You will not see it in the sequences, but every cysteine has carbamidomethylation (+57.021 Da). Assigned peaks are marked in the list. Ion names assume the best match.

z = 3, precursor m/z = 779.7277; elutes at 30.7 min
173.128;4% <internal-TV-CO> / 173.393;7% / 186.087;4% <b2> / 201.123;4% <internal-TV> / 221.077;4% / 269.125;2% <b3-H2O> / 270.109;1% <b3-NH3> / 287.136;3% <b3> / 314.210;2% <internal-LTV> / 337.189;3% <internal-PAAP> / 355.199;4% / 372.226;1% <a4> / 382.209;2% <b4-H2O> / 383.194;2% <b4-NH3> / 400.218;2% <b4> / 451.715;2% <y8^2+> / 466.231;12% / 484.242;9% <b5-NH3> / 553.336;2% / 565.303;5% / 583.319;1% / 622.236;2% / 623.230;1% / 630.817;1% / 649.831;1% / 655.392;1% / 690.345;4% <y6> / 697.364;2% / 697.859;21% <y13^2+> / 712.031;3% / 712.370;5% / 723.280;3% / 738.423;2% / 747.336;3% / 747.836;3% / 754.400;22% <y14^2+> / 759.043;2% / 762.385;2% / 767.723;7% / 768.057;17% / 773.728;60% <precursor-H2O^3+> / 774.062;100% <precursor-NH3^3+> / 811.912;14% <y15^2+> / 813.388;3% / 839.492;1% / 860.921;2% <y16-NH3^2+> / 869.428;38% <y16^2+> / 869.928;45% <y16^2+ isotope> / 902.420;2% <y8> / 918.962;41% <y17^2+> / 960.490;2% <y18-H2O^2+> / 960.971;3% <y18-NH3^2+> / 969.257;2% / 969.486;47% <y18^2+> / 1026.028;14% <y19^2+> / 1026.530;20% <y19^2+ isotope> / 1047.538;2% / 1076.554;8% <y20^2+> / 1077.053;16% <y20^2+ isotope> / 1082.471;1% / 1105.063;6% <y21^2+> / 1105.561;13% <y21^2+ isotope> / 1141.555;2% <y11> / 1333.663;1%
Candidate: QGTLTVDDIPRPAAPDEETVGR, probability 99%
PTMs: none
Elemental formula: C98H161N29O37
Monoisotopic mass: 2336.1608 Da
Matched intensity: 84%
Cleavages seen: 12 of 21
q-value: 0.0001
Protein: Histidinol dehydrogenase (hisD, A0A0D8FRQ7)
Position in protein: 22-43
Taxon: Ferrimicrobium acidiphilum
Stretches of unproven order: P10-R11, P12-A14, P15-D16, E17-R22

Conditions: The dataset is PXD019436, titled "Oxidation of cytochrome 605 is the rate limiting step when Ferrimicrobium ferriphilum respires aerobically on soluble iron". Species of origin: Ferrimicrobium acidiphilum DSM 19497. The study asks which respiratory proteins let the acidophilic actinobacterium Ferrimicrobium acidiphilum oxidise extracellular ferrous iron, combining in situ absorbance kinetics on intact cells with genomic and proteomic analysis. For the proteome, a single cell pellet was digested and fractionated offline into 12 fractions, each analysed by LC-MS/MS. Sample conditions: run type: fraction series; strain: DSM 19497; material: cells; fraction: basic reverse phase fraction 06. Digest: trypsin. The instrument in this experiment was Orbitrap Fusion; ions were fragmented by HCD.